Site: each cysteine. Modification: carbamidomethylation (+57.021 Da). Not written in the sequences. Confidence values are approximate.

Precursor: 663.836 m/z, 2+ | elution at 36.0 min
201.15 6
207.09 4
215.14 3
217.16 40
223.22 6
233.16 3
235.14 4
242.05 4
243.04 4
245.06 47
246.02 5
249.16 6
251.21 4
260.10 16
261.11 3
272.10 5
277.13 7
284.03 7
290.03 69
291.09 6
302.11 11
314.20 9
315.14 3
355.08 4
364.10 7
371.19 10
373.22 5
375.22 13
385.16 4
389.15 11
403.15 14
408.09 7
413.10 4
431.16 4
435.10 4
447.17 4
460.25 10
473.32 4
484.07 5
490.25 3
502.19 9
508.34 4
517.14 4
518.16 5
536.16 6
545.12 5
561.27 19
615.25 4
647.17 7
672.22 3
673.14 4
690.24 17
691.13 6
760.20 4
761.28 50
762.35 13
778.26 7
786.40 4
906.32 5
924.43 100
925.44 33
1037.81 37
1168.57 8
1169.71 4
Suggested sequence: SAMIYAETAEIK
Posterior probability: 0.50
Alternative assignments: SAMIYAETAELK (0.50)
I/L variants: identical fragment masses.
Matched peaks, taking the likeliest candidate: 242.05 -> y(2)-18, 243.04 -> y(2)-17, 260.10 -> y(2), 272.10 -> b(3)-18, 290.03 -> b(3), 371.19 -> y(3)-18, 375.22 -> a(4), 385.16 -> b(4)-18, 389.15 -> y(3), 403.15 -> b(4), 460.25 -> y(4), 561.27 -> y(5), 672.22 -> y(6)-18, 690.24 -> y(6), 691.13 -> y(6) isotope, 761.28 -> y(7), 762.35 -> y(7) isotope, 906.32 -> y(8)-18, 924.43 -> y(8), 925.44 -> y(8) isotope, 1168.57 -> y(10), 1169.71 -> y(10) isotope

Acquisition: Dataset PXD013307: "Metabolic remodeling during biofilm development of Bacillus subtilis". Biological source: Bacillus subtilis subsp. subtilis NCIB 3610 = ATCC 6051 = DSM 10. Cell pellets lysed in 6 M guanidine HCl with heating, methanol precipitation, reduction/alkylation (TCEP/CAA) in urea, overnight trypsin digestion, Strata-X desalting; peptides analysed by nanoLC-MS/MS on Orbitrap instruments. Conditions of this sample: strain: NCIB 3610; material: pellicle biofilm cells; time: 32 h. Proteins were cut into peptides with trypsin. Fragmentation used: HCD. The fragment scans are low resolution (about ±0.5 m/z).